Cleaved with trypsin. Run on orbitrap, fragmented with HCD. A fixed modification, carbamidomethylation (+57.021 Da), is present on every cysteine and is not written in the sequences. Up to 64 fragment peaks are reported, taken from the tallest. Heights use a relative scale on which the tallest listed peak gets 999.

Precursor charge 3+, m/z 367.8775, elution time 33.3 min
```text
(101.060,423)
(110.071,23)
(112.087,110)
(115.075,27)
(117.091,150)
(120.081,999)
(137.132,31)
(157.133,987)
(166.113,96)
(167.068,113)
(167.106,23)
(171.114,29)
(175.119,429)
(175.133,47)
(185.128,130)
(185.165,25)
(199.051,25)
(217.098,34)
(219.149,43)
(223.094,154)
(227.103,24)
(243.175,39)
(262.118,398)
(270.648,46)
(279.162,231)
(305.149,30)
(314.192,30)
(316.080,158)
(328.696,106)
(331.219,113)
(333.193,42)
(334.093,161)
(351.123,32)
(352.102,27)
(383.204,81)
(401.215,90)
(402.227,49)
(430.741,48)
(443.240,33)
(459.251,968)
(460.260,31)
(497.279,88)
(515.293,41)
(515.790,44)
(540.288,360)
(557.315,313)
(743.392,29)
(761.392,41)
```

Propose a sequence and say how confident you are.
#1 ALGGFVPERR (secure)

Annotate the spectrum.
- immonium R-NH3, 112.087
- immonium F, 120.081
- a2, 157.133
- y2^2, 166.113
- int(LG), 171.114
- y1, 175.119
- b2, 185.128
- int(PE), 227.103
- int(GGF), 262.118
- y4-NH3^2, 270.648
- y4^2, 279.162
- y2-NH3, 314.192
- y5^2, 328.696
- y2, 331.219
- int(PER), 383.204
- int(GFVP), 401.215
- y6^2, 402.227
- y7^2, 430.741
- y3-NH3, 443.240
- y8^2, 459.251
- y3, 460.260
- y9^2, 515.790
- y4-NH3, 540.288
- y4, 557.315

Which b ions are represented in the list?
b2.